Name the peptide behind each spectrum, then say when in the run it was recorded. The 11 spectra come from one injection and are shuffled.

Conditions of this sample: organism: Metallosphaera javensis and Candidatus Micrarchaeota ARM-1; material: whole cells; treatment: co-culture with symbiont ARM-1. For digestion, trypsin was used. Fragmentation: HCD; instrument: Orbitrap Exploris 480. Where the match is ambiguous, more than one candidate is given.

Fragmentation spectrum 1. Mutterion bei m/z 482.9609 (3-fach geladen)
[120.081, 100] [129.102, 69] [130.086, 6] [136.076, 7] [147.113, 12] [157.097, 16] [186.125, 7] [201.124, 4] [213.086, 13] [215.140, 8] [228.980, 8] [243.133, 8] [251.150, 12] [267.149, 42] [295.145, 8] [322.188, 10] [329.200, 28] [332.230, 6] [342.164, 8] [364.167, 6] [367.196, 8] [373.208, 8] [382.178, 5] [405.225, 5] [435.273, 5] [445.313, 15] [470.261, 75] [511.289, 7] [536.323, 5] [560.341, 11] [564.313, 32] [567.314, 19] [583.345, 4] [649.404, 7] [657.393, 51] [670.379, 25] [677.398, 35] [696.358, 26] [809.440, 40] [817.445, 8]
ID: LHALELLPDIGKK
Certainty: 99%
Ion assignments:
129.10,y1-H2O
130.09,y1-NH3
147.11,y1
251.15,b2
322.19,b3
329.20,y6++
332.23,y3
435.27,b4
445.31,y4
511.29,PDIGK internal
536.32,a5
560.34,y5
564.31,b5
649.40,a6
657.39,y6
677.40,b6
Another precursor seems to contribute: FFSLPPEK [z=2] - b2 295.15, y3 373.21, b3 382.18, y4 470.26, y5 583.35, y6 670.38, y7 817.45
Retention time: 45.0 min

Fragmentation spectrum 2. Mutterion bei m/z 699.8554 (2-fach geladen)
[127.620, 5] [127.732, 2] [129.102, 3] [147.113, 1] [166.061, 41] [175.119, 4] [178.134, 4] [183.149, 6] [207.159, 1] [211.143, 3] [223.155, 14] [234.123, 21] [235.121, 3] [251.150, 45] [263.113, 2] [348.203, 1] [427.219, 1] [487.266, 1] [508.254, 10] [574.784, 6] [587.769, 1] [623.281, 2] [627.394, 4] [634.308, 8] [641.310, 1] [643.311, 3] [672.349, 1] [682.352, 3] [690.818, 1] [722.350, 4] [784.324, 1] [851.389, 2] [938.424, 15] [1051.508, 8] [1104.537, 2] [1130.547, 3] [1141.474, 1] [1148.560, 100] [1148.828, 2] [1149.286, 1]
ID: IHPLSEVDTMTR
Certainty: 99%
Ion assignments:
175.12,y1
183.15,PL-CO internal
211.14,PL internal
223.16,a2
251.15,b2
348.20,b3
427.22,PLSE internal
508.25,y4
574.78,y10++
623.28,y5
634.31,y11-H2O++
641.31,PLSEVD internal
643.31,y11++
722.35,y6
851.39,y7
938.42,y8
1051.51,y9
1130.55,y10-H2O
1148.56,y10
Retention time: 33.6 min

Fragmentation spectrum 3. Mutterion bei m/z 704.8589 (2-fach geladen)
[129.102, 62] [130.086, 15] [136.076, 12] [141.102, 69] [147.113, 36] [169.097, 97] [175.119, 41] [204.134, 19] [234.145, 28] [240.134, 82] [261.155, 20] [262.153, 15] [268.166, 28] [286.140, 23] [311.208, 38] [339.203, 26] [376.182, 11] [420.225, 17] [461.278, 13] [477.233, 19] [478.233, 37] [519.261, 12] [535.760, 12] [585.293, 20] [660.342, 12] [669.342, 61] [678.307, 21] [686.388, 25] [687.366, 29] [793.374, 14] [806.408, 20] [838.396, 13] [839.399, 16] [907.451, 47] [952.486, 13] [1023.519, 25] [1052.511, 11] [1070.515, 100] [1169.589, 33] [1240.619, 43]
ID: APAVYTKEEWSK
Certainty: 99%
Ion assignments:
129.10,y1-H2O
130.09,y1-NH3
136.08,Y immonium
141.10,a2
147.11,y1
169.10,b2
234.15,y2
240.13,b3
268.17,PAV internal
311.21,a4
339.20,b4
420.23,y3
535.76,y8++
585.29,y9++
660.34,y11-H2O++
669.34,y11++
678.31,y5
806.41,y6
907.45,y7
1052.51,y8-H2O
1070.52,y8
1169.59,y9
1240.62,y10
Retention time: 25.8 min

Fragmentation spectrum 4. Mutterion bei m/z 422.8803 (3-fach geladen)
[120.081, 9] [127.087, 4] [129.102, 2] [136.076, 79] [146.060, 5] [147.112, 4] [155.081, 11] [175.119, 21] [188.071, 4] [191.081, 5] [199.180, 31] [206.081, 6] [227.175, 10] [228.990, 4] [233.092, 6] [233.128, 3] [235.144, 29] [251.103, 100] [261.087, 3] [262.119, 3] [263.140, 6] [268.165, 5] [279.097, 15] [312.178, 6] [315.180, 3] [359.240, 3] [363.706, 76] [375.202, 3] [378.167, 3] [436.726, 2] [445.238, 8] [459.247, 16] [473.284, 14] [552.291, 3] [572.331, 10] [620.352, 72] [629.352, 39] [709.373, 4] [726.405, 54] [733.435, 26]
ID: DYVYPGLFHR
Certainty: 99%
Ion assignments:
120.08,F immonium
127.09,PG-CO internal
136.08,Y immonium
155.08,PG internal
175.12,y1
235.14,YV-CO internal
251.10,a2
261.09,b2-H2O
263.14,YV internal
268.17,PGL internal
279.10,b2
312.18,y2
315.18,y5++
363.71,y6++
378.17,b3
436.73,y7-NH3++
445.24,y7++
459.25,y3
552.29,PGLFH internal
572.33,y4
629.35,y5
709.37,y6-NH3
726.41,y6
Retention time: 47.6 min

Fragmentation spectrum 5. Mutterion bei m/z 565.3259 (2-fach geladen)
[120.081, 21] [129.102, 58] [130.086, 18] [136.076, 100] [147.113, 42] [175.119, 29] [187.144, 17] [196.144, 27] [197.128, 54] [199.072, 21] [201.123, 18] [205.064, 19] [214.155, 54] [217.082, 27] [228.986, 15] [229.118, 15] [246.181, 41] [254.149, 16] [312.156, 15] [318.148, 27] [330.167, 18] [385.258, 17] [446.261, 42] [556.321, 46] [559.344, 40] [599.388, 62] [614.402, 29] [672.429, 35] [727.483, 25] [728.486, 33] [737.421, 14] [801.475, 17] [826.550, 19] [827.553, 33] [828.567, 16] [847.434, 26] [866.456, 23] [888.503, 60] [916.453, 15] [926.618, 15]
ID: QLSELLAEVK
Certainty: 99%
Ion assignments:
129.10,y1-H2O
130.09,y1-NH3
147.11,y1
214.16,a2
246.18,y2
312.16,b3-NH3
330.17,LSE internal
446.26,y4
556.32,precursor-H2O++
559.34,y5
672.43,y6
737.42,b7-H2O
801.48,y7
866.46,b8-H2O
888.50,y8
Another precursor seems to contribute: M(+15.99)GIYGVEVVITKPLR [z=3] - y1 175.12, b2 205.06, b3 318.15, y3 385.26, y5 614.40, y6 727.48, y7 826.55
Retention time: 53.0 min

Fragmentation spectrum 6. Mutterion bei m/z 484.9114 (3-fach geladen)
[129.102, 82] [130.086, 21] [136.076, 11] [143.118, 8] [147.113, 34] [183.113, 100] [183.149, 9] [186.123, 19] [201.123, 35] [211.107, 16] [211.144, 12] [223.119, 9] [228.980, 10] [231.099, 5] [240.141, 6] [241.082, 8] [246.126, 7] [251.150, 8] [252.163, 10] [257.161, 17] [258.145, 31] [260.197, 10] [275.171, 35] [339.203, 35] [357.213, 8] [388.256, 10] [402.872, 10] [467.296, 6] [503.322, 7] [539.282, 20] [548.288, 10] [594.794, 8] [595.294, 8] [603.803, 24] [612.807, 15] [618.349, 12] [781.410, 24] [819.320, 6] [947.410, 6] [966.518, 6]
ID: EVEEGKYDDKIK
Certainty: 99%
Ion assignments:
129.10,y1-H2O
130.09,y1-NH3
136.08,Y immonium
147.11,y1
201.12,a2
211.11,b2-H2O
252.16,y4++
260.20,y2
357.21,DKI internal
503.32,y4
539.28,y9-H2O++
548.29,y9++
603.80,y10-H2O++
612.81,y10++
618.35,y5
781.41,y6
966.52,y8
Retention time: 18.9 min

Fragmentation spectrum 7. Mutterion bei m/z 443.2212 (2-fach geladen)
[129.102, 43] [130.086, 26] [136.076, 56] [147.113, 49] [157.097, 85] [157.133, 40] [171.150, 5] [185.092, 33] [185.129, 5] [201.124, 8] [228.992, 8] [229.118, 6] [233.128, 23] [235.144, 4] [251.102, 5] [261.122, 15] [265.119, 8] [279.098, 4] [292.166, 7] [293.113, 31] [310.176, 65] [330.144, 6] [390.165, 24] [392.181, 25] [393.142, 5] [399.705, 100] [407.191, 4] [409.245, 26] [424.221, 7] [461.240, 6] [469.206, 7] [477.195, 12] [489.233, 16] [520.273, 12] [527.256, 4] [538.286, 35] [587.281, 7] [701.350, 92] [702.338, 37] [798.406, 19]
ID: SPYEVYK
Certainty: 99%
Ion assignments:
129.10,y1-H2O
130.09,y1-NH3
136.08,Y immonium
147.11,y1
157.10,a2
185.09,b2
201.12,EV-CO internal
229.12,EV internal
233.13,PY-CO internal
261.12,PY internal
265.12,YE-CO internal
292.17,y2-H2O
293.11,YE internal
310.18,y2
330.14,b3-H2O
390.17,PYE internal
392.18,YEV internal
399.71,y6++
409.25,y3
477.20,b4
489.23,PYEV internal
520.27,y4-H2O
538.29,y4
701.35,y5
798.41,y6
Retention time: 25.3 min

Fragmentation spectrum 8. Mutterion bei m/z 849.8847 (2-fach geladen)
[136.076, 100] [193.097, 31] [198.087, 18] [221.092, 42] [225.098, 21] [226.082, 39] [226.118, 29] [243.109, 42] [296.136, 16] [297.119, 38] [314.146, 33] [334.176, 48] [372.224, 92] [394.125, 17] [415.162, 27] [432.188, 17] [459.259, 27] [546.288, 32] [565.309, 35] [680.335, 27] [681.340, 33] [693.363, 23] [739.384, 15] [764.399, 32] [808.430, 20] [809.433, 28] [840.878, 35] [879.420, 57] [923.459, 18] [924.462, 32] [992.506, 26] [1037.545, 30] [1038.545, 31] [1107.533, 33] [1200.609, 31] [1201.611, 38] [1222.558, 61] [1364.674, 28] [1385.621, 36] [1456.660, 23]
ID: QNAYDDIDAFSSPQK
Certainty: 99%
Ion assignments:
136.08,Y immonium
225.10,b2-H2O
226.08,b2-NH3
226.12,PQ internal
243.11,b2
296.14,b3-H2O
297.12,b3-NH3
314.15,b3
372.22,y3
394.13,YDD internal
459.26,y4
546.29,y5
693.36,y6
764.40,y7
840.88,precursor-H2O++
879.42,y8
992.51,y9
1107.53,y10
1222.56,y11
1385.62,y12
1456.66,y13
Retention time: 46.1 min

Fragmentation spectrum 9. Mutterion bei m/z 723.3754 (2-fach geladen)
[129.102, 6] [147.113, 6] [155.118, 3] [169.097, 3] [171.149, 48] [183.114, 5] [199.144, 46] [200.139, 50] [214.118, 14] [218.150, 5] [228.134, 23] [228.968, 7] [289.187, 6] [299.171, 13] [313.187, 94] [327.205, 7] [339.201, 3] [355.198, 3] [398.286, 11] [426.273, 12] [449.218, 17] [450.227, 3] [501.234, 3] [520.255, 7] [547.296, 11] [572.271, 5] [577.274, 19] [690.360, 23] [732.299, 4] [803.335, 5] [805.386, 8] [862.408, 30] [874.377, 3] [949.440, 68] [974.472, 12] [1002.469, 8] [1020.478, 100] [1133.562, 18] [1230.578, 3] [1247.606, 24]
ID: VVNIASGDLGAC(+57.02)AAK
Certainty: 99%
Ion assignments:
129.10,y1-H2O
147.11,y1
171.15,a2
199.14,b2
200.14,y2-H2O
214.12,VN internal
218.15,y2
228.13,NI internal
289.19,y3
299.17,NIA internal
313.19,b3
327.21,VNI internal
426.27,b4
449.22,y4
520.26,y5
577.27,y6
690.36,y7
805.39,y8
862.41,y9
949.44,y10
1002.47,y11-H2O
1020.48,y11
1133.56,y12
1230.58,y13-NH3
1247.61,y13
Retention time: 37.8 min

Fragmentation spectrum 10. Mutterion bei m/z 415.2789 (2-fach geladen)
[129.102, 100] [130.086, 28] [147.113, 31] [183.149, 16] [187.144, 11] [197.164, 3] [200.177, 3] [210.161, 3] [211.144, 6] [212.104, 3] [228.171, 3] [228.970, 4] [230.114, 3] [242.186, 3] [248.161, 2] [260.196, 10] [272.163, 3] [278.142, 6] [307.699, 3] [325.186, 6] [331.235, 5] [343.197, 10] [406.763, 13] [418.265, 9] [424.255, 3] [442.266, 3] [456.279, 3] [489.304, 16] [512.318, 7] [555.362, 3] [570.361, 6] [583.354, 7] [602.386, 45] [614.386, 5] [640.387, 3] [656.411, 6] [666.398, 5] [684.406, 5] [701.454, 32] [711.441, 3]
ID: KVIASALK
Certainty: 99%
Ion assignments:
129.10,y1-H2O
130.09,y1-NH3
147.11,y1
200.18,a2
210.16,b2-H2O
211.14,b2-NH3
212.10,ASA-H2O internal
228.17,b2
230.11,ASA internal
242.19,y2-H2O
260.20,y2
272.16,IAS internal
331.24,y3
343.20,IASA internal
406.76,precursor-NH3++
418.27,y4
489.30,y5
570.36,b6
602.39,y6
701.45,y7
Retention time: 19.7 min

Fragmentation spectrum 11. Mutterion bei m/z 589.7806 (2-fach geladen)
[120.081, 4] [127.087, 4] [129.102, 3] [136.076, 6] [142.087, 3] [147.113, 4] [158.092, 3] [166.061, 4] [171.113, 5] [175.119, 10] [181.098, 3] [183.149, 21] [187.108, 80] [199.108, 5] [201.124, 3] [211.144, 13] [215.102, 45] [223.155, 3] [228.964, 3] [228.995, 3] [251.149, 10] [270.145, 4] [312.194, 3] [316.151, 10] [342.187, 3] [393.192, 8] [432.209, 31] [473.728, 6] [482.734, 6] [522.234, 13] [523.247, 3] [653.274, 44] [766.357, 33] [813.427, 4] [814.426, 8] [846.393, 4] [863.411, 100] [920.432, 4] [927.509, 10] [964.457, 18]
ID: DVTPLMESMR
Certainty: 99%
Ion assignments:
158.09,y1-NH3
171.11,TP-CO internal
175.12,y1
181.10,TP-H2O internal
183.15,PL-CO internal
187.11,a2
199.11,TP internal
201.12,VT internal
211.14,PL internal
215.10,b2
312.19,TPL internal
316.15,b3
342.19,PLM internal
393.19,y3
432.21,y7++
473.73,y8-H2O++
482.73,y8++
522.23,y4
653.27,y5
766.36,y6
863.41,y7
964.46,y8
Retention time: 49.7 min